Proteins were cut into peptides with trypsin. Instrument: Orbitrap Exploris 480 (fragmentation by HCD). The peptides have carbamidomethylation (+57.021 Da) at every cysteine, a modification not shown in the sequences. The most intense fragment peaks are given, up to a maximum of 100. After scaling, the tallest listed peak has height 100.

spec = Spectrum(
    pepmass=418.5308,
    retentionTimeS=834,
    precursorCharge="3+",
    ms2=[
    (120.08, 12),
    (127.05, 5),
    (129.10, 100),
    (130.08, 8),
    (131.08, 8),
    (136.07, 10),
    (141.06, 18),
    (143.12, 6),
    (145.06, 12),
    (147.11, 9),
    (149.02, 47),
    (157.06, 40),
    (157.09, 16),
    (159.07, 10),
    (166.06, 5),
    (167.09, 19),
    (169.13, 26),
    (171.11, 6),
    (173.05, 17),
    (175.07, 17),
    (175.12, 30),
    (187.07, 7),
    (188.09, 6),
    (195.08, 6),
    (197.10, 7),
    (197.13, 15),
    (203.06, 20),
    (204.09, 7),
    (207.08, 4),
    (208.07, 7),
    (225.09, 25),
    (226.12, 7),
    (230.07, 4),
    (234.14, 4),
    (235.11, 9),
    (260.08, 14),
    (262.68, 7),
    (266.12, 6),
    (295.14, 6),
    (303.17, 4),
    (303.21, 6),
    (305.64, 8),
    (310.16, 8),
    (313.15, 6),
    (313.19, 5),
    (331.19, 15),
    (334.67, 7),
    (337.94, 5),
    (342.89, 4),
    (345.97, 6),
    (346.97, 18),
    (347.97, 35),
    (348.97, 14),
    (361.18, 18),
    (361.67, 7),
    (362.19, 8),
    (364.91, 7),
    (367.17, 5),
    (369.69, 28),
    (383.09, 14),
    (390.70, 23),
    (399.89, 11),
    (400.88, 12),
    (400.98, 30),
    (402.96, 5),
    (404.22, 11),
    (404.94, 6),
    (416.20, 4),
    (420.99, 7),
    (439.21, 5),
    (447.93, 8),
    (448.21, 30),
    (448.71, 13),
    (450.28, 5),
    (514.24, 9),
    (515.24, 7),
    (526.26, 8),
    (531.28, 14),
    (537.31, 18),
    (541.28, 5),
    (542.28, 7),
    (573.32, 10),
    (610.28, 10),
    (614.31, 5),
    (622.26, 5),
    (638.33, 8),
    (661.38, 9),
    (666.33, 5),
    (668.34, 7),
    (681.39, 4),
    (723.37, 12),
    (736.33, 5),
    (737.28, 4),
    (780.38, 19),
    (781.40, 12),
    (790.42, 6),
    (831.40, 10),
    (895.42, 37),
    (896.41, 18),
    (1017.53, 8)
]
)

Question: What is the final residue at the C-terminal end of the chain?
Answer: Arginine, R.

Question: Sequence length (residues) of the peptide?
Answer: Its length is 12 residues.

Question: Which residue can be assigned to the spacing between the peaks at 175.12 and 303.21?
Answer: The peaks are 128.09 apart, matching lysine (K) with residue mass 128.09.

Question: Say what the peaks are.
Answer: 175.12 (y1), 303.21 (y2), 450.28 (y3), 537.31 (y4), 723.37 (y6), 362.19 (y6^2), 780.38 (y7), 390.70 (y7^2), 895.42 (y8), 448.21 (y8^2), 526.26 (y10^2), 203.06 (b2), 260.08 (b3), 439.21 (y8-H2O^2), 175.07 (a2), 120.08 (Imm-F)

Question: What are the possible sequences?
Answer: SDGVDGGESFKR
Match confidence: 99%
Could also be: n/a

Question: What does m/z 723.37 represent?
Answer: Ion y6 is the peak at m/z 723.37: the last 6 residues (GESFKR), charge 1+.

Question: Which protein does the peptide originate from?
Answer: Polyadenylate-binding protein-interacting protein 11 (CID11, Q9LPI5), residues 70 to 81; the same sequence is also encoded elsewhere (other genes: 3).